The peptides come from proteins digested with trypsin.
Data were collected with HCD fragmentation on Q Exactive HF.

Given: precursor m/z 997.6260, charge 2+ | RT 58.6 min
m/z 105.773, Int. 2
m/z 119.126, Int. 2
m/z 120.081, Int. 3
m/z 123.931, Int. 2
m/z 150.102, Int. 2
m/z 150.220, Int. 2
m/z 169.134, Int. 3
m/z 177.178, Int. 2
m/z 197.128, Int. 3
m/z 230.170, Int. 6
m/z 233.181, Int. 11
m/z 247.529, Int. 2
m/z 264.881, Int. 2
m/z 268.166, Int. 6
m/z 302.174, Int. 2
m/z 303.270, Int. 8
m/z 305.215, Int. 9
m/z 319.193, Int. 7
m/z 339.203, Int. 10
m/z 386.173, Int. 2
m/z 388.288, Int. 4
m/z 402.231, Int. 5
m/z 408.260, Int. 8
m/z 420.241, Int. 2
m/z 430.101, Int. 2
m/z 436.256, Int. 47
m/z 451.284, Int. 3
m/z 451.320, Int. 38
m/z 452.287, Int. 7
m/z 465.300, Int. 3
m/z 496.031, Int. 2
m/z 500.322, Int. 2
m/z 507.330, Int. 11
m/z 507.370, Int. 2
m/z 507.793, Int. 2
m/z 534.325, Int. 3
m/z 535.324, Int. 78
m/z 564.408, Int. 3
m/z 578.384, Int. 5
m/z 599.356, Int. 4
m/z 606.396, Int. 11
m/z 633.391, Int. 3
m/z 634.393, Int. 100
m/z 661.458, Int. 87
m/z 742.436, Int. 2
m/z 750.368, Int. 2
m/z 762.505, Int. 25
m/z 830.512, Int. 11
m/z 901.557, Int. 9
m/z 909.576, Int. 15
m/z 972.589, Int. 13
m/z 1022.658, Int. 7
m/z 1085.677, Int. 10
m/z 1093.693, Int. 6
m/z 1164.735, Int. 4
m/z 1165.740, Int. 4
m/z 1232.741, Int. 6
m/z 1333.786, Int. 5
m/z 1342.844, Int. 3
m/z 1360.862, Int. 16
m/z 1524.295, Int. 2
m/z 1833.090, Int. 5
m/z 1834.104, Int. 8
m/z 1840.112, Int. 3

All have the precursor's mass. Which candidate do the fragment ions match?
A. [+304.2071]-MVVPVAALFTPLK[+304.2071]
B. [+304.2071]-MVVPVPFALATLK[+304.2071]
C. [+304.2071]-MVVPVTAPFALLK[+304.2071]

Option: A; peptide: [+304.2071]-MVVPVAALFTPLK[+304.2071].

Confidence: 99%
Ions assigned: 120.081 (immonium F), 169.134 (int(VP-CO)), 197.128 (int(VP)), 268.166 (int(PVA)), 305.215 (cleaved tag), 339.203 (int(PVAA)), 408.260 (a1), 436.256 (b1), 451.320 (y1), 452.287 (int(PVAAL)), 507.330 (a2), 535.324 (b2), 564.408 (y2), 599.356 (int(PVAALF)), 606.396 (a3), 634.393 (b3), 661.458 (y3), 762.505 (y4), 830.512 (b5), 901.557 (b6), 909.576 (y5), 972.589 (b7), 1022.658 (y6), 1085.677 (b8), 1093.693 (y7), 1164.735 (y8), 1165.740 (y8 isotope), 1232.741 (b9), 1333.786 (b10), 1342.844 (y10-H2O), 1360.862 (y10)